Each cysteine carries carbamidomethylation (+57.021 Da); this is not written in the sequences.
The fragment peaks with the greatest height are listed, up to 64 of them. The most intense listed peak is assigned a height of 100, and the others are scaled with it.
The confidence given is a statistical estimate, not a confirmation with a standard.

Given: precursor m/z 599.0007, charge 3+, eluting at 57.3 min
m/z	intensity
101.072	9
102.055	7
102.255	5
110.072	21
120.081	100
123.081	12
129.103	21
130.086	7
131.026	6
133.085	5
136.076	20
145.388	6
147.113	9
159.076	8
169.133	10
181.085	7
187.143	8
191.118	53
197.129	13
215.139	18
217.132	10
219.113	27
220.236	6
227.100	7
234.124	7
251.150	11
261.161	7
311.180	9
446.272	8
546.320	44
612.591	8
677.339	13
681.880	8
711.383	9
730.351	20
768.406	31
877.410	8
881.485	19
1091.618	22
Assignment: AFLTGVDPILGHQLSAR
Conf.: 90%
Modifications: none
Monoisotopic mass: 1793.9788 Da
Error: +0.8 ppm
Bond coverage: 7 of 16
Taxon: Mus musculus
Neutral mass: 1793.980 Da
Residues whose order the peaks leave open: A1-F2, L3-T4, G5-D7, P8-I9, H12-Q13, L14-R17
Peaks accounted for: 120.081 is imm F; 191.118 is a2; 546.320 is y10^2; 768.406 is y7; 219.113 is b2; 1091.618 is y10; 110.072 is imm H; 881.485 is y8; 215.139 is int. LT; 197.129 is int. LT-H2O; 101.072 is imm Q; 711.383 is y6; 681.880 is y13^2; 159.076 is int. TG; 446.272 is y4; 187.143 is int. LT-CO; 261.161 is int. FL

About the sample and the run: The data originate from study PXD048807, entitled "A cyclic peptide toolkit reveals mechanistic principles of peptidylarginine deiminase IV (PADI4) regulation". Source organism: Mus musculus. Experimental condition: strain: E14 mouse embryonic stem cells; material: cell lysate; genotype: stable expression of human PADI4; extract: cyclic peptide pull-down. Enzyme used for proteolysis: trypsin. Setup: Q Exactive, HCD.